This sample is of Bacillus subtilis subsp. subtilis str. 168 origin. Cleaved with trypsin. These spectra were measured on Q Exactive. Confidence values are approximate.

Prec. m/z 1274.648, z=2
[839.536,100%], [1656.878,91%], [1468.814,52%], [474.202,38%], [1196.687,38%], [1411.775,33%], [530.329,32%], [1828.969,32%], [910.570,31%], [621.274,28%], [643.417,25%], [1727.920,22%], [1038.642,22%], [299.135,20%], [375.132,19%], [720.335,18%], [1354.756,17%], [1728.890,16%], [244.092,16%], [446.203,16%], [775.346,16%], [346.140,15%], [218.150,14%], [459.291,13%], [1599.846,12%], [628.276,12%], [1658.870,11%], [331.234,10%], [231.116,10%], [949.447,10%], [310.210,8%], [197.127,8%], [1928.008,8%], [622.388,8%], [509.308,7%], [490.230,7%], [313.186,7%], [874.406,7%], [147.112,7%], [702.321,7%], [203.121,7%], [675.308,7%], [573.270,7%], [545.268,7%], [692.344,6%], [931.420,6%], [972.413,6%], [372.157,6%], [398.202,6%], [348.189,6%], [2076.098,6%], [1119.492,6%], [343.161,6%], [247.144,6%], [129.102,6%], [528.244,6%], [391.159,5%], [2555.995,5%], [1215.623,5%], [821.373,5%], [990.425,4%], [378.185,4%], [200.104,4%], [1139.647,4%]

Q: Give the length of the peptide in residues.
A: The peptide has 28 residues.

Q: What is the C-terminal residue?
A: Residue: lysine (K).

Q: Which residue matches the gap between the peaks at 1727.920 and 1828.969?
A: That is a gap of 101.049, so it matches threonine (T) (residue mass 101.048).

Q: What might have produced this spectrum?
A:
1. GADMVFVTAGMGGGTGTGAAPVIAQIAK [0.99]

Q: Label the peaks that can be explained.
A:
m/z 129.10: y1-H2O
m/z 147.11: y1
m/z 197.13: int. PV
m/z 200.10: int. AQ
m/z 203.12: int. MV-CO
m/z 218.15: y2
m/z 231.12: int. MV
m/z 244.09: b3
m/z 247.14: int. VF
m/z 310.21: int. PVI
m/z 313.19: int. IAQ
m/z 331.23: y3
m/z 346.14: int. DMV
m/z 348.19: int. FVT
m/z 375.13: b4
m/z 378.19: int. MVF
m/z 446.20: a5
m/z 459.29: y4
m/z 474.20: b5
m/z 509.31: int. PVIAQ
m/z 530.33: y5
m/z 621.27: b6
m/z 622.39: int. PVIAQI
m/z 643.42: y6
m/z 692.34: a7
m/z 702.32: b7-H2O
m/z 720.34: b7
m/z 821.37: b8
m/z 839.54: y8
m/z 874.41: b9-H2O
m/z 910.57: y9
m/z 931.42: b10-H2O
m/z 949.45: b10
m/z 1038.64: y11
m/z 1119.49: b12-H2O
m/z 1196.69: y13
m/z 1354.76: y15
m/z 1411.78: y16
m/z 1468.81: y17
m/z 1599.85: y18
m/z 1656.88: y19
m/z 1727.92: y20
m/z 1828.97: y21
m/z 1928.01: y22

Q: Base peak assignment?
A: m/z 839.536 corresponds to y8, i.e. the last 8 residues (PVIAQIAK), charge 1+.